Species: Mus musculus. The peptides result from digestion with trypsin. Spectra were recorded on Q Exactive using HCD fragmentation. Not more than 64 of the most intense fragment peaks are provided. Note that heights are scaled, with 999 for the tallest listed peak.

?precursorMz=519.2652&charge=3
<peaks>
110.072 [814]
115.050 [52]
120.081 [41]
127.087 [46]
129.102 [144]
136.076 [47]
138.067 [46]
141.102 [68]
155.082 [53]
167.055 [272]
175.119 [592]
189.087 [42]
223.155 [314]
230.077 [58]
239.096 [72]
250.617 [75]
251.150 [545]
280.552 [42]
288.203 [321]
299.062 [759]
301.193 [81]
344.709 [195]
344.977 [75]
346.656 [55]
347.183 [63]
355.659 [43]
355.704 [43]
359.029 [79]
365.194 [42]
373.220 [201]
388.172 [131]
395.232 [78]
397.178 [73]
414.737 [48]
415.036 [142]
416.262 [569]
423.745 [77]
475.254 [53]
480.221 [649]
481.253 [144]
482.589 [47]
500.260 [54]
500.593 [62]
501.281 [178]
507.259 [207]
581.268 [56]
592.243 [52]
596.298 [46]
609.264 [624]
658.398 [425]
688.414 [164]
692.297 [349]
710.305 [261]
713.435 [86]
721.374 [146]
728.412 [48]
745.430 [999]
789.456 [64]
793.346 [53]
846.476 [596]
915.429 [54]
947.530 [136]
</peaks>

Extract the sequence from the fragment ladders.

With m/z 519.2652 and charge 3+, the precursor has a neutral mass of 1554.774 Da.

y series, read from the C-terminus, starting from water plus a proton (19.018):
y1 175.119: +156.101 = R
y2 288.203: +113.084 = L/I
y3 416.262: +128.059 = Q
y(n) 658.398: +242.136 = a mass that would fit E + L/I, or K + N
y(n) 745.430: +87.032 = S
y(n) 846.476: +101.046 = T
y(n) 947.530: +101.054 = T
How far from the last y ion to MH+? 608.25 = a gap, not read here

Stepping through the b ions from the N-terminus, beginning from a proton (1.007):
b2 251.150: +250.143 = a mass that would fit H + L/I
b3 365.194: +114.044 = N
b4 480.221: +115.027 = D
b5 609.264: +129.043 = E
b6 710.305: +101.041 = T

These steps get as far as (250.143 Da)NDETTS(242.136 Da)QLR, leaving the gaps open. Read L as L or I.

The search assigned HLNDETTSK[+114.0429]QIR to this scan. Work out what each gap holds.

- HL: calculated 250.143, observed 250.143
- K[+114.0429]: calculated 242.138, observed 242.136
Its calculated mass is 1554.775 Da, and the precursor gives 1554.774.

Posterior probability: 0.99
Ions assigned: 110.072 -> H immonium; 175.119 -> y1; 189.087 -> TS internal; 223.155 -> a2; 230.077 -> ND internal; 251.150 -> b2; 288.203 -> y2; 346.656 -> b6-H2O^2; 347.183 -> b3-H2O; 355.659 -> b6^2; 365.194 -> b3; 373.220 -> y5^2; 397.178 -> b7-H2O^2; 414.737 -> y6-H2O^2; 416.262 -> y3; 423.745 -> y6^2; 480.221 -> b4; 581.268 -> a5; 592.243 -> b5-NH3; 596.298 -> y9^2; 609.264 -> b5; 658.398 -> y4; 692.297 -> b6-H2O; 710.305 -> b6; 728.412 -> y5-NH3; 745.430 -> y5; 793.346 -> b7-H2O; 846.476 -> y6; 947.530 -> y7